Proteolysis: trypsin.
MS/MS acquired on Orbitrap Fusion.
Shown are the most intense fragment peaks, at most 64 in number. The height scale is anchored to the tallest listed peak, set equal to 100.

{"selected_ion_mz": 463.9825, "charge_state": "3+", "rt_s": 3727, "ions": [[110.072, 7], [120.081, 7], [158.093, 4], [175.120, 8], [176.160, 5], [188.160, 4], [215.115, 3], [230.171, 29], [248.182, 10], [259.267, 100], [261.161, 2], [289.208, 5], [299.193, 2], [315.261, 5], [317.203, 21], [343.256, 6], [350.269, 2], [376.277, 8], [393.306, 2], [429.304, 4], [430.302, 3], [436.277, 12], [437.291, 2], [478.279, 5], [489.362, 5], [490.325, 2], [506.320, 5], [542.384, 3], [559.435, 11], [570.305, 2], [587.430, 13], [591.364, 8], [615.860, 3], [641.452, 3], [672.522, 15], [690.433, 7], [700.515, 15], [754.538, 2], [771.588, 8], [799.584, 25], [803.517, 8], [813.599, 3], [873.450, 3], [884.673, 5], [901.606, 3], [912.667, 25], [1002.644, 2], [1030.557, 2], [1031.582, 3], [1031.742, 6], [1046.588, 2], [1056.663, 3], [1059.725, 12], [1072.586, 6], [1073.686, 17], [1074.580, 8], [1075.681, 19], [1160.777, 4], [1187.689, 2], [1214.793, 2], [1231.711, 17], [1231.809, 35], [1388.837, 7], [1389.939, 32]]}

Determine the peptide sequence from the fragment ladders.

The uncharged mass of the precursor at m/z 463.9825 (3+) is 1388.926 Da.

From a start of water plus a proton (19.018), the y ions read from the C-terminal end:
y1 175.120: +156.102 = R
y 478.279: +303.159 = possibly F + R (order not shown)
y 591.364: +113.085 = L/I
y 690.433: +99.069 = V
y 803.517: +113.084 = L/I
What is left from the last y ion to MH+: 586.42 = K(+229.16) with the terminal +229.16

Stepping through the b ions from the N-terminus, beginning from a proton (1.007):
b1 587.430: +586.423 = K(+229.16) with the terminal +229.16
b2 700.515: +113.085 = L/I
b3 799.584: +99.069 = V
b4 912.667: +113.083 = L/I

From these steps alone: (+229.16)-K(+229.16)LVL(303.159 Da)R. Mass does not tell L from I, so L stands for either.

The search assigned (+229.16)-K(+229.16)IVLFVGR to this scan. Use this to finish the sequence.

The gap of 303.159 is FVG, calculated 303.158.
Peptide mass: 1388.927 Da (calculated).

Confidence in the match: near certain
Peak labels: 1389.939 precursor | 230.171 intact tag | 912.667 b4 | 799.584 b3 | 672.522 a2 | 700.515 b2 | 587.430 b1 | 559.435 a1 | 771.588 a3 | 175.120 y1 | 591.364 y5 | 803.517 y7 | 120.081 F immonium | 690.433 y6 | 884.673 a4 | 478.279 y4 | 158.093 y1-NH3 | 215.115 y2-NH3